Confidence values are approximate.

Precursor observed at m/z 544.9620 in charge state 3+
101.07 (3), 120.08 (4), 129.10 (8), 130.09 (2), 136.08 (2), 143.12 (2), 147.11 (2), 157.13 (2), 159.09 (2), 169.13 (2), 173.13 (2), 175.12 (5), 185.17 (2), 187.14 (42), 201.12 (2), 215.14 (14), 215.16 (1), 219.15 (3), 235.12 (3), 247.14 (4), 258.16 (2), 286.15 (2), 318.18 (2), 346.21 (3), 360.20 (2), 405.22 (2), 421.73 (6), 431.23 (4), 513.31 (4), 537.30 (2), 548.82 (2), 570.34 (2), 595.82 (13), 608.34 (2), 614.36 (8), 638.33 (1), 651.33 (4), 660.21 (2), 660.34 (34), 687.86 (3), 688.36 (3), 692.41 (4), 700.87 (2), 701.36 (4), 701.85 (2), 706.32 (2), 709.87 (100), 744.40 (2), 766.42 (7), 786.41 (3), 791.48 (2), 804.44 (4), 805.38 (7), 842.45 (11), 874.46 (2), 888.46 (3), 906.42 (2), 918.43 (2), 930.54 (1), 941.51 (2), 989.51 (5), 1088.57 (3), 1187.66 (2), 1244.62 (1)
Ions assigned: 175.12: y1; 513.31: y4; 614.36: y5; 786.41: y7; 595.82: y10++; 660.34: y11++; 709.87: y12++; 766.42: y13++; 215.14: b2; 286.15: y2-NH3; 651.33: y11-H2O++; 700.87: y12-H2O++; 701.36: y12-NH3++; 187.14: a2; 405.22: int TFR; 101.07: immonium Q; 120.08: immonium F
Putative IDs: {"TLVETFRGDTPLQR": 0.99}
Mods: none | Elemental formula: C71H117N21O23 | Calculated monoisotopic mass: 1631.8631 Da | Error: +0.6 ppm | Intensity explained: 66% | Backbone bonds with an ion: 8 of 13 | Protein match: Uncharacterized protein (TGME49_297460, S8GJX1) | Protein positions: 190-203 | Taxon: Toxoplasma gondii | Precursor neutral mass: 1631.864 Da | Order not fixed by the main ion series: T5-R7, G8-D9, P11-Q13
Probable second peptide in the scan: KAFVVFVPHAVYQK (3+), giving 147.11: y1; 608.34: y5; 692.41: b6; 791.48: b7; 842.45: y7; 1187.66: y10

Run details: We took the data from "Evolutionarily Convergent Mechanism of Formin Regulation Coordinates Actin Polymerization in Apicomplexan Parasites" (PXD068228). This sample is of Toxoplasma gondii ME49 origin. Digestion of the proteins employed trypsin. Acquired on Orbitrap Eclipse.